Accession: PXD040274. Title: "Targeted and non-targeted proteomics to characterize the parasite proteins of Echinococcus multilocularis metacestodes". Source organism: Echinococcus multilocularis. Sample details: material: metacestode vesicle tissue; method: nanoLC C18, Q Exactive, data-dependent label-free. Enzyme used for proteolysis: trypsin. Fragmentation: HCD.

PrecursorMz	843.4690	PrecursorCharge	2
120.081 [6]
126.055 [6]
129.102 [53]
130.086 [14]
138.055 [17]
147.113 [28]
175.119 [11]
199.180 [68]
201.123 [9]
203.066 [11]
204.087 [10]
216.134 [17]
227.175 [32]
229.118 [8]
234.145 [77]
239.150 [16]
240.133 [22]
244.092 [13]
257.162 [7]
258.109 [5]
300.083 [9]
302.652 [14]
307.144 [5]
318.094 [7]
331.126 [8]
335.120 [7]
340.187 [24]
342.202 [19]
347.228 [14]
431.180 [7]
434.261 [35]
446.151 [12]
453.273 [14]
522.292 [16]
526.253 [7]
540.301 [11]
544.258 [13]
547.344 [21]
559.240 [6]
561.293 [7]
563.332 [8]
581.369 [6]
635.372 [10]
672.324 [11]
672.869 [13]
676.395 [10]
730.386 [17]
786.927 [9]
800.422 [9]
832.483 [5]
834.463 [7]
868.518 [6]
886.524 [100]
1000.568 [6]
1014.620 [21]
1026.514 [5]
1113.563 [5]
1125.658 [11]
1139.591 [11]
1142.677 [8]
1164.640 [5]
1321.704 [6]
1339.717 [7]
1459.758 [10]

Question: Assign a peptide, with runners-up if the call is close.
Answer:
- LLDSDQKPLEISISK (high, 99%)

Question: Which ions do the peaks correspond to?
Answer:
- 129.10: y1-H2O
- 130.09: y1-NH3
- 147.11: y1
- 199.18: a2
- 201.12: IS internal
- 203.07: DS internal
- 216.13: y2-H2O
- 227.18: b2
- 229.12: LD internal
- 234.15: y2
- 244.09: DQ internal
- 257.16: QK internal
- 300.08: DSD-H2O internal
- 318.09: DSD internal
- 331.13: SDQ internal
- 340.19: PLE internal
- 342.20: b3
- 347.23: y3
- 431.18: LDSD internal
- 434.26: y4
- 446.15: DSDQ internal
- 453.27: PLEI internal
- 526.25: b5-H2O
- 540.30: PLEIS internal
- 544.26: b5
- 547.34: y5
- 561.29: b10-H2O²⁺
- 563.33: y10-NH3²⁺
- 672.32: b6
- 672.87: y12²⁺
- 730.39: y13²⁺
- 786.93: y14²⁺
- 800.42: b7
- 834.46: prec-H2O²⁺
- 868.52: y8-H2O
- 886.52: y8
- 1014.62: y9
- 1125.66: y10-NH3
- 1139.59: b10
- 1142.68: y10
- 1321.70: b12-H2O
- 1339.72: b12
- 1459.76: y13

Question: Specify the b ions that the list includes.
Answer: b2, b3, b5, b6, b7, b10 and b12.

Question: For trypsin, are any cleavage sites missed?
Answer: Zero.